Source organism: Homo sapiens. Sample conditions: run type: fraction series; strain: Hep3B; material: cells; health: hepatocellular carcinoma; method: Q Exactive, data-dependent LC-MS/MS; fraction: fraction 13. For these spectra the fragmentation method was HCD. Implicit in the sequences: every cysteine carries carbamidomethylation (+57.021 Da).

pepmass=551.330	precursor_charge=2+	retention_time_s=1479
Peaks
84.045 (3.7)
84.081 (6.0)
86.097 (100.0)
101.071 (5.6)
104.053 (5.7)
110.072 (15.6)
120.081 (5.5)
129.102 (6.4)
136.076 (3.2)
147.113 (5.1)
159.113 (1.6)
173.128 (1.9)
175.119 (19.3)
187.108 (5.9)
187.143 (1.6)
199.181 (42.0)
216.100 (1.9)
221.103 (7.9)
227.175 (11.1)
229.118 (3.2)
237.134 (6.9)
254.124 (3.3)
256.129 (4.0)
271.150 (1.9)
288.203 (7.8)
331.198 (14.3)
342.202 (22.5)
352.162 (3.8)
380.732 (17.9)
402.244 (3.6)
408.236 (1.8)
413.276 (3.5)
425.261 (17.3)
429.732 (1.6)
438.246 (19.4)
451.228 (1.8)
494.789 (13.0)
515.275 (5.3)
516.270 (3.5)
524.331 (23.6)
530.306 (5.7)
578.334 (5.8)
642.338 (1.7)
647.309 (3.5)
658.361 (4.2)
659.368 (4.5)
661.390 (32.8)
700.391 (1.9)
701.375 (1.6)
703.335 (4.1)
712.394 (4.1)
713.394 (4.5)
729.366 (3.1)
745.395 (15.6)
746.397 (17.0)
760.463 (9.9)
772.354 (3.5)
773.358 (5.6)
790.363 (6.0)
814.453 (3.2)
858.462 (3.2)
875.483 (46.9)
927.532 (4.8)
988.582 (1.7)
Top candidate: LIDVHVHLR (near certain, 99%)
Elemental formula: C50H84N16O12
Theoretical neutral mass: 1100.6455 Da
Bonds covered: 8 of 8
Taxon: Homo sapiens
Precursor neutral mass: 1100.645 Da
Order not fixed by the main ion series: none
Annotation:
86.097 → imm. L/I
110.072 → imm. H
175.119 → y_1
199.181 → a_2
227.175 → b_2
229.118 → int. ID
237.134 → int. VH
288.203 → y_2
331.198 → y_5(2+)
342.202 → b_3
352.162 → int. DVH
380.732 → y_6(2+)
408.236 → y_3-17
425.261 → y_3
429.732 → y_7-17(2+)
438.246 → y_7(2+)
451.228 → int. DVHV
494.789 → y_8(2+)
524.331 → y_4
578.334 → b_5
661.390 → y_5
760.463 → y_6
814.453 → b_7
858.462 → y_7-17
875.483 → y_7
927.532 → b_8